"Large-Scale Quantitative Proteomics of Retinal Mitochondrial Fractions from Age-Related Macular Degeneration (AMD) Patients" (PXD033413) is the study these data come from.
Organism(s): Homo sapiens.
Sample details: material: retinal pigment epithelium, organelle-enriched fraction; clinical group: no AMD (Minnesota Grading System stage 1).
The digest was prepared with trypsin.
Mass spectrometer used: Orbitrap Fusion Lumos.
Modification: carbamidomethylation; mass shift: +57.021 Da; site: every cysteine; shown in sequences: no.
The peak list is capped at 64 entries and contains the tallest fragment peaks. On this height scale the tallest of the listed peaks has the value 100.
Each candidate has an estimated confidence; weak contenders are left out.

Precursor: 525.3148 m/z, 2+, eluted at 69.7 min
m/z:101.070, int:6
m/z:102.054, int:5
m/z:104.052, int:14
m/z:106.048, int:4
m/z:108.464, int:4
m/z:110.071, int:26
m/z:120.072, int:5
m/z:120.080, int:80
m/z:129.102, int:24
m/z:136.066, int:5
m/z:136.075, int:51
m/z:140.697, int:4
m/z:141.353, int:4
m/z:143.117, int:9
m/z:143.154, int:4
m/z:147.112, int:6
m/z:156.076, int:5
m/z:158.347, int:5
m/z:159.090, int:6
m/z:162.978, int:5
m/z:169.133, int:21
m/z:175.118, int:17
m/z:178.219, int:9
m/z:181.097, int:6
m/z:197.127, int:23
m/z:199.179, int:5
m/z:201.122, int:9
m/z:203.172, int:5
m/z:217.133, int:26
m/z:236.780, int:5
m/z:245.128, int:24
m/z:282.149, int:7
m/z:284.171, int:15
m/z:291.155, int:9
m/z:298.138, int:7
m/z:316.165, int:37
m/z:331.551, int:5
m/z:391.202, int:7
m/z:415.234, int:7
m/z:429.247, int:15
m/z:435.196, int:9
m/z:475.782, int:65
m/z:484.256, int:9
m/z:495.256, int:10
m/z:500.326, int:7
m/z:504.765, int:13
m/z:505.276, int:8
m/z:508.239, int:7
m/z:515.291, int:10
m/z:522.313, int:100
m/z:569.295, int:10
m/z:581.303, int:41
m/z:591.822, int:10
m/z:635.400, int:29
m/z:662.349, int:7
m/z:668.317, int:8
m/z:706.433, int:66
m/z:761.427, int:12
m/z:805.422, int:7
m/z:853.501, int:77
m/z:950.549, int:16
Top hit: VPFALPLHR (secure)
Mods: none | Chemical formula: C51H80N14O10 | Calculated monoisotopic mass: 1048.6182 Da | Bond coverage: 6 of 8 | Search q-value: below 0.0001 | Protein: ADAMTS-like protein 4 (ADAMTSL4, Q6UY14) | Position in protein: 162-170 | Taxon: Homo sapiens | Neutral mass: 1048.615 Da
Fragment matches: y1 at 175.118; y4 at 522.313; y5 at 635.400; y6 at 706.433; y7 at 853.501; y8 at 950.549; y8^2+ at 475.782; b2 at 197.127; b4 at 415.234; a2 at 169.133; int PF-CO at 217.133; int PF at 245.128; int PFA at 316.165; int PFAL at 429.247; imm. H at 110.071; imm. F at 120.080